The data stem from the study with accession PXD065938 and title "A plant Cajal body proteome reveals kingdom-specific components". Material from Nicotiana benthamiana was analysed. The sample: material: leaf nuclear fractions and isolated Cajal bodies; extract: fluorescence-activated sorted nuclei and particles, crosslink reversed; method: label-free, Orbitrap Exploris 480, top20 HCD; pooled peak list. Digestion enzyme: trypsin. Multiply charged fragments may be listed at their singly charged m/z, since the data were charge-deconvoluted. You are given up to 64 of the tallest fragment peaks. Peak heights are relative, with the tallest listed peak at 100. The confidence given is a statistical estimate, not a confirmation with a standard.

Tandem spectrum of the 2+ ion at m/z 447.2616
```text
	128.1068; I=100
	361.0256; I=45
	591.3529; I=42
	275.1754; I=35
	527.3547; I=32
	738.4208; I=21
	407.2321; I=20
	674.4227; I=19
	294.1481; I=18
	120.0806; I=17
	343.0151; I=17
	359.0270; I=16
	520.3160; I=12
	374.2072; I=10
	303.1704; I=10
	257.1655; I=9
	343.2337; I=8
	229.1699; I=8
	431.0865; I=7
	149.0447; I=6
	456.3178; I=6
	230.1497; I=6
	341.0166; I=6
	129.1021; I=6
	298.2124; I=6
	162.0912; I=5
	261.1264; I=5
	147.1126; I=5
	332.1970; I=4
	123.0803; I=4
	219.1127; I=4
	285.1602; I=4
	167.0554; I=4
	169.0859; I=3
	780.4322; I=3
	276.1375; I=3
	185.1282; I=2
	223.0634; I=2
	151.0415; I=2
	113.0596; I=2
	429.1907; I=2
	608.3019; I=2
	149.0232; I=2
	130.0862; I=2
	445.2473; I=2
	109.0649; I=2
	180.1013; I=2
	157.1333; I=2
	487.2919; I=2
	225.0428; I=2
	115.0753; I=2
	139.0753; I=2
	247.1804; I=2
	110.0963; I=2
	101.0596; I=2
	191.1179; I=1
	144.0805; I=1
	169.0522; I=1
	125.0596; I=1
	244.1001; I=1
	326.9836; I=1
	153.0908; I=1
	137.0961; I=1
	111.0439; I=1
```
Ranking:
  [Acetyl]-LFAILM[Oxidation]K (85%)
Mods: acetylation on the N-terminus and oxidation on M6
Calculated monoisotopic mass: 892.5092 Da
Intensity explained: 70%
Bond coverage: 6 of 6
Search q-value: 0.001
Residues whose order the peaks leave open: none
Assigned peaks: 120.0806 imm F, 128.1068 a1+, 129.1021 y1-H2O+, 130.0862 y1-NH3+, 147.1126 y1+, 157.1333 internal AI-CO, 185.1282 internal AI, 191.1179 internal FA-CO, 219.1127 internal FA, 230.1497 y2-CH4SO+, 261.1264 internal LM[Oxidation], 275.1754 a2+, 276.1375 y2-H2O+, 285.1602 b2-H2O+, 294.1481 y2+, 298.2124 internal AIL, 303.1704 b2+, 332.1970 internal FAI, 343.2337 y3-CH4SO+, 374.2072 b3+, 407.2321 y3+, 445.2473 internal AILM[Oxidation], 456.3178 y4-CH4SO+, 487.2919 b4+, 520.3160 y4+, 527.3547 y5-CH4SO+, 591.3529 y5+, 674.4227 y6-CH4SO+, 738.4208 y6+